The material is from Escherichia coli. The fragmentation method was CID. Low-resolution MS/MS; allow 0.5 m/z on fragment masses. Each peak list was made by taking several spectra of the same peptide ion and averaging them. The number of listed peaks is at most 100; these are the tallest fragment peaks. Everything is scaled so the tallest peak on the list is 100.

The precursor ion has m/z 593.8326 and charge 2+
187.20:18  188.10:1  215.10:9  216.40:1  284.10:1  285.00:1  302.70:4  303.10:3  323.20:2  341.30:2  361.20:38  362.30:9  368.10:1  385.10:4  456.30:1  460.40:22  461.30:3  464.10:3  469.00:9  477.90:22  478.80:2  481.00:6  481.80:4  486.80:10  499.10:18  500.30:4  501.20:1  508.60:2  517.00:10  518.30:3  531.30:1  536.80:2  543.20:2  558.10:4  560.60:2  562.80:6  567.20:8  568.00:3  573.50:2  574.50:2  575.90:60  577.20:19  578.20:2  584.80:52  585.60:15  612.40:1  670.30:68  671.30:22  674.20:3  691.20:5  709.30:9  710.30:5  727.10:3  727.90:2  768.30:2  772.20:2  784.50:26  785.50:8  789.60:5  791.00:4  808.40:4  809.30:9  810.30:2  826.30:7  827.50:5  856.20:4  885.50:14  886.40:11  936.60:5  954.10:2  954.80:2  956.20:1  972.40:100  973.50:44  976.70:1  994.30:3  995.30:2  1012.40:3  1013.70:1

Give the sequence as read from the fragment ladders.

Precursor m/z 593.8326, charge 2+, neutral mass 1185.651 Da.

The y ions, taken from the C-terminus, build up from water plus a proton (19.018):
y2 361.20: +342.18 = perhaps R + W (order unknown)
y3 460.40: +99.20 = V
y5 670.30: +209.90 = perhaps L/I + P (order unknown)
y6 784.50: +114.20 = N
y7 885.50: +101.00 = T
y8 972.40: +86.90 = S
Final y -> MH+: 214.26 = perhaps D + V, or L/I + T (order unknown)

b fragments, read from the N-terminus, starting with one proton (1.007):
b2 215.10: +214.09 = perhaps D + V, or L/I + T (order unknown)
b ion 517.00: +301.90 = a gap, left open
b ion 826.30: +309.30 = a gap, left open
b ion 1012.40: +186.10 = W
MH+ less water exceeds the last b ion by 156.25, corresponding to R

Combined: [gap 214.09]STN[gap 209.90]VWR. These steps give only the mass of each gap.

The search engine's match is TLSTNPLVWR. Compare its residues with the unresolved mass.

- TL: calculated 214.132, observed 214.09
- PL: calculated 210.137, observed 209.90
Total: 1185.651 Da calculated, 1185.651 Da from the precursor.

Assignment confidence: 0.99
Peaks accounted for:
- 187.20: a2
- 215.10: b2
- 361.20: y2
- 362.30: y2 M+1
- 385.10: b4-H2O
- 460.40: y3
- 461.30: y3 M+1
- 477.90: y8-H2O^2
- 486.80: y8^2
- 499.10: b5-H2O
- 517.00: b5
- 584.80: p-H2O^2
- 670.30: y5
- 671.30: y5 M+1
- 709.30: b7-H2O
- 784.50: y6
- 785.50: y6 M+1
- 808.40: b8-H2O
- 809.30: b8-NH3
- 810.30: b8-NH3 M+1
- 826.30: b8
- 885.50: y7
- 972.40: y8
- 973.50: y8 M+1
- 1012.40: b9